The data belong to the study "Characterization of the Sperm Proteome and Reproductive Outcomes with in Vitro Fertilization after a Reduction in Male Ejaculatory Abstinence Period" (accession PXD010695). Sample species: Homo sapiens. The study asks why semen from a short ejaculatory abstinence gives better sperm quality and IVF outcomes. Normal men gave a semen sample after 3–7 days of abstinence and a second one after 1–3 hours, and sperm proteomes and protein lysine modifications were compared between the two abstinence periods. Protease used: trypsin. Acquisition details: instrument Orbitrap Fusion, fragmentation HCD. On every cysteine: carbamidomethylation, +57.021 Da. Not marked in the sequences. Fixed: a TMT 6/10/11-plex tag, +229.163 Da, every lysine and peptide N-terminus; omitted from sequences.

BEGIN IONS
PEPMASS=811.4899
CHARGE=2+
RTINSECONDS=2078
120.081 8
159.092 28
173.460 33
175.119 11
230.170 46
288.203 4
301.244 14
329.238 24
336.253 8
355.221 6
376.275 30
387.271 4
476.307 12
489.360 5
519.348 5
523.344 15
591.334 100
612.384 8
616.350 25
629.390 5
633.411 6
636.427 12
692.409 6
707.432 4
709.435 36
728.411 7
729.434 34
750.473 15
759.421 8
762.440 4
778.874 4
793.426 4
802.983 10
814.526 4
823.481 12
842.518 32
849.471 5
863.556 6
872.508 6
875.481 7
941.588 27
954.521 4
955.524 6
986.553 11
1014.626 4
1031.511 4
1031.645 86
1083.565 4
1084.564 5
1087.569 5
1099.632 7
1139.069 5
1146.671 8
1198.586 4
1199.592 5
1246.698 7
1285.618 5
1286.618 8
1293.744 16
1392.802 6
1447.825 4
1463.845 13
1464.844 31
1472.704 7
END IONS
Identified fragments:
imm. F	120.081
tag ion	230.170
a1	301.244
b1	329.238
y1	376.275
b2	476.307
y2	523.344
b3	591.334
y3	636.427
y4	750.473
b5	759.421
prec-NH3++	802.983
y5	863.556
b6	872.508
b7	986.553
y7-NH3	1014.626
y7	1031.645
b8	1099.632
y8	1146.671
b9	1246.698
y9	1293.744
Leading candidate: VFDPALNLFK (very strong, 99%)
Elemental formula: C73[13C]8H126N14[15N]2O18 | Calculated monoisotopic mass: 1620.9645 Da | Intensity explained: 50% | From protein: Ubiquitin-protein ligase E3B (UBE3B, Q7Z3V4) | Species: Homo sapiens